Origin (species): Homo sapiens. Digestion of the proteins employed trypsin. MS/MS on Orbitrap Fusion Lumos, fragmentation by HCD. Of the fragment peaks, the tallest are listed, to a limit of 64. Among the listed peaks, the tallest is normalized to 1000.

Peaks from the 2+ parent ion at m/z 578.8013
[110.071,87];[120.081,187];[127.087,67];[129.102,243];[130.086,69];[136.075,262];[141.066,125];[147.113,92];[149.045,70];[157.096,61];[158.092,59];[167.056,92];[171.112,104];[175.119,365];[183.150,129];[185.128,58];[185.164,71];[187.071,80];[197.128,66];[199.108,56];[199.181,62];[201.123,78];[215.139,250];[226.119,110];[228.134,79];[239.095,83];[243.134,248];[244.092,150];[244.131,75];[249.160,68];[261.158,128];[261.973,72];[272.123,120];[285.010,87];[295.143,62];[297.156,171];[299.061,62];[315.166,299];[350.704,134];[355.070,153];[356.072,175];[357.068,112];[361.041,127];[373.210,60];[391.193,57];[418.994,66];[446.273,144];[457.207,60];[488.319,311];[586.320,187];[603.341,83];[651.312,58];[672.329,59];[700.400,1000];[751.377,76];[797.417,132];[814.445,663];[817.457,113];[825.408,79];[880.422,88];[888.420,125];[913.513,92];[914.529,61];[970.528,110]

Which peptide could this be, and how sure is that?
AN[Deamidated]GVNPDSLLR
Chance of being right: 0.98
Next best: none close

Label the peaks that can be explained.
y1 +R: 175.119
y4 +SLL: 488.319
y5 +D: 603.341
y6 +P: 700.400
y6++: 350.704
y7 +N: 814.445
y8 +V: 913.513
y9 +G: 970.528
b2 +AN[Deamidated]: 187.071
b3 +G: 244.092
b5 +VN: 457.207
y1-NH3: 158.092
y5-NH3: 586.320
y7-NH3: 797.417
int. N[Deamidated]GV: 272.123